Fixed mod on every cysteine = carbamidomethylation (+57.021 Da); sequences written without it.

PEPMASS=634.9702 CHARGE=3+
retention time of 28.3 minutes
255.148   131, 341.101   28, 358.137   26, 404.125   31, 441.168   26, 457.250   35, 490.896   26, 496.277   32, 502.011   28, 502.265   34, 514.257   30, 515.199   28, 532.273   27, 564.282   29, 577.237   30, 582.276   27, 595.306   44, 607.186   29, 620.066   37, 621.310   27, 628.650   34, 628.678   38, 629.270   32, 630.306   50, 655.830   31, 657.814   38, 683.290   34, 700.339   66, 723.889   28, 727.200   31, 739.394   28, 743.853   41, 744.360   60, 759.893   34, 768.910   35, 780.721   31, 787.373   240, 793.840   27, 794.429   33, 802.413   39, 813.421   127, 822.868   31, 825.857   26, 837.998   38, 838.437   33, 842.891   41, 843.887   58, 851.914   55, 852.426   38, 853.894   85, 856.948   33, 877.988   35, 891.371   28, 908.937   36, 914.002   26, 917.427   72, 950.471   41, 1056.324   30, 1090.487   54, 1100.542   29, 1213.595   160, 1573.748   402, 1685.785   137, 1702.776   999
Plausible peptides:
1. SLESCIREDLNENAPR - confident
PTMs: only the fixed ones
Explained intensity: 60%
Backbone bonds with an ion: 8 of 15
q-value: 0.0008
From protein: Glutamine--tRNA ligase (glnS, Q8X9H8)
Position in protein: 327-342
Protein's organism: Escherichia coli
Order not shown by the fragments: S1-L2, R7-D9, N11-E12, N13-R16
Ion assignments: y14 = 1702.776 | y13 = 1573.748 | y13^2+ = 787.373 | y10 = 1213.595 | y14-NH3 = 1685.785 | y2-NH3 = 255.148 | y7 = 813.421 | y6 = 700.339 | y12^2+ M+1 = 744.360 | b9 = 1090.487 | y12^2+ = 743.853 | y14-H2O^2+ = 842.891 | y4 = 457.250 | b5 = 577.237 | internal-NEN = 358.137

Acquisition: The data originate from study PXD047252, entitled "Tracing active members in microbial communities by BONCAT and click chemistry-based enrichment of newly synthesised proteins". The study covers Saccharomyces cerevisiae and Escherichia coli str. K-12 substr. W3110. Sample details: extract: newly synthesised protein eluate (amino acid-blocked streptavidin beads). Digestion of the proteins employed trypsin. The mass spectrometer was Bruker Daltonics timsTOF series.